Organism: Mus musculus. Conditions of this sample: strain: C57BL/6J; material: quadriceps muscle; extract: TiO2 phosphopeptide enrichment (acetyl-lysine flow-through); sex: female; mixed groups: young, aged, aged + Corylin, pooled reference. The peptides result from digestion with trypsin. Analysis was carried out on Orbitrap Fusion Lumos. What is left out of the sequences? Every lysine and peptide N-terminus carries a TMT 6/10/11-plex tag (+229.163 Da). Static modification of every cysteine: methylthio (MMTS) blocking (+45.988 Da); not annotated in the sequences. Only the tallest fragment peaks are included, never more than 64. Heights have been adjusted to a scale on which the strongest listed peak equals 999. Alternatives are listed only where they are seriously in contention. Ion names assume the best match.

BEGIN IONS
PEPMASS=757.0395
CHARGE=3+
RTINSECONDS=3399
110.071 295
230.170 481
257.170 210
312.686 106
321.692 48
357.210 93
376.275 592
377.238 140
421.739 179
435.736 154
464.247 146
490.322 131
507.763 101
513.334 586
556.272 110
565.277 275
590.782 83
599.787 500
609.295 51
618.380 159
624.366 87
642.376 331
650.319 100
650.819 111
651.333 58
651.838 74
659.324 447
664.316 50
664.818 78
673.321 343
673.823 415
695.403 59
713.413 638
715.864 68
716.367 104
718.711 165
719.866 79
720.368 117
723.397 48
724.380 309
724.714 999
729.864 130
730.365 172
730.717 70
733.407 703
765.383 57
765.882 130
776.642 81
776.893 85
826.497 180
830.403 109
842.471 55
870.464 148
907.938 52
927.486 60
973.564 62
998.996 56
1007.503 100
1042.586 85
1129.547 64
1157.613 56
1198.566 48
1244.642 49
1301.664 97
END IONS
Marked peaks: 110.071 is imm H, 230.170 is cleaved tag, 257.170 is y2++, 312.686 is y3-H2O++, 321.692 is y3++, 357.210 is y4++, 376.275 is y1, 377.238 is b1, 435.736 is b5++, 464.247 is b6++, 490.322 is b2, 507.763 is b7++, 513.334 is y2, 556.272 is b8-H2O++, 565.277 is b8++, 599.787 is b9-H3PO4++, 618.380 is b3, 624.366 is y3-H2O, 642.376 is y3, 651.333 is y10-H3PO4++, 651.838 is y10-H3PO4++ M+1, 673.321 is b10-H3PO4++, 673.823 is b10-H3PO4++ M+1, 695.403 is y4-H2O, 713.413 is y4, 719.866 is y11-H3PO4++, 720.368 is y11-H3PO4++ M+1, 724.380 is prec-H3PO4+++, 729.864 is b11-H3PO4++, 730.365 is b11-H3PO4++ M+1, 733.407 is b4, 765.383 is b12-H3PO4++, 826.497 is y5, 842.471 is a5, 870.464 is b5, 927.486 is b6, 973.564 is y6, 1042.586 is y7-H3PO4, 1129.547 is b8, 1157.613 is y8-H3PO4, 1198.566 is b9-H3PO4, 1244.642 is y9-H3PO4, 1301.664 is y10-H3PO4
Rank 1: FLQDHGSDS(ph)FLAEHK, probability 0.99
Molecular formula: C93[13C]8H152N23[15N]2O32P | Theoretical neutral mass: 2268.0982 Da | Precursor mass error: -0.7 ppm | Matched intensity: 73% | Stretches of unproven order: none